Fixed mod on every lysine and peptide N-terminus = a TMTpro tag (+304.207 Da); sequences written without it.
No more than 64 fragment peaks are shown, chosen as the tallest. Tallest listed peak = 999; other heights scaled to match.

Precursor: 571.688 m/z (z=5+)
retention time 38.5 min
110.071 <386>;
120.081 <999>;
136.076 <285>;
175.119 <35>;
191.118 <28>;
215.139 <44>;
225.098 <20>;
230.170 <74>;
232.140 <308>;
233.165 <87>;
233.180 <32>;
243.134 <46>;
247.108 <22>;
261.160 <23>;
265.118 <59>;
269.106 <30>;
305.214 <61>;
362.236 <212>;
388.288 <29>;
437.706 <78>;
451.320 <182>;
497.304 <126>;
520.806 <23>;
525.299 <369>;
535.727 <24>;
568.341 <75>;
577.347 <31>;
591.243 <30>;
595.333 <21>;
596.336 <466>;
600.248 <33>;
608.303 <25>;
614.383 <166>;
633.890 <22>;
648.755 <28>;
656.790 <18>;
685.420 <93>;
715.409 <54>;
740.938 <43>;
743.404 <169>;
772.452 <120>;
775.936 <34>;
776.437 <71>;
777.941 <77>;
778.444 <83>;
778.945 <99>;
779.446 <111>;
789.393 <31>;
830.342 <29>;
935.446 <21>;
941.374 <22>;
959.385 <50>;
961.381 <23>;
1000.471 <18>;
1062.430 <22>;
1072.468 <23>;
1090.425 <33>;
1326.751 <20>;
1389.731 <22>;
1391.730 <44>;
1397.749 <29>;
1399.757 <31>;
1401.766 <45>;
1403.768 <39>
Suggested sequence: GYAFIEYEHERDMHSAYK, firm, 99%
Molecular formula: C117[13C]14H190N28[15N]4O37S
Calculated mass: 2853.4041 Da
Explained intensity: 68%
Neutral mass: 2853.404 Da
Stretches of unproven order: I5-E6, Y7-E8, H9-H14
Peak assignments:
110.071 <386> [imm H];
120.081 <999> [imm F];
136.076 <285> [imm Y];
175.119 <35> [?];
191.118 <28> [?];
215.139 <44> [internal IE-CO];
225.098 <20> [internal HS];
230.170 <74> [?];
232.140 <308> [?];
233.165 <87> [internal FI-CO];
233.180 <32> [?];
243.134 <46> [internal IE];
247.108 <22> [?];
261.160 <23> [internal FI];
265.118 <59> [?];
269.106 <30> [internal MH];
305.214 <61> [whole tag];
362.236 <212> [b1+];
388.288 <29> [?];
437.706 <78> [?];
451.320 <182> [y1+];
497.304 <126> [a2+];
520.806 <23> [?];
525.299 <369> [b2+];
535.727 <24> [?];
568.341 <75> [a3+];
577.347 <31> [?];
591.243 <30> [?];
595.333 <21> [?];
596.336 <466> [b3+];
600.248 <33> [?];
608.303 <25> [?];
614.383 <166> [y2+];
633.890 <22> [?];
648.755 <28> [?];
656.790 <18> [?];
685.420 <93> [y3+];
715.409 <54> [a4+];
740.938 <43> [?];
743.404 <169> [b4+];
772.452 <120> [y4+];
775.936 <34> [?];
776.437 <71> [?];
777.941 <77> [?];
778.444 <83> [?];
778.945 <99> [?];
779.446 <111> [?];
789.393 <31> [y10++];
830.342 <29> [?];
935.446 <21> [y12++];
941.374 <22> [?];
959.385 <50> [?];
961.381 <23> [?];
1000.471 <18> [?];
1062.430 <22> [?];
1072.468 <23> [?];
1090.425 <33> [?];
1326.751 <20> [?];
1389.731 <22> [?];
1391.730 <44> [?];
1397.749 <29> [?];
1399.757 <31> [?];
1401.766 <45> [?];
1403.768 <39> [?]

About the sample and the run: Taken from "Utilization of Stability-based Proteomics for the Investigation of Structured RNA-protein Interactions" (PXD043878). Source organism: Homo sapiens. Experimental condition: strain: LNCaP; material: nuclear lysate. Cleaved with trypsin. Fragment spectra were generated by HCD and measured on Orbitrap Exploris 480.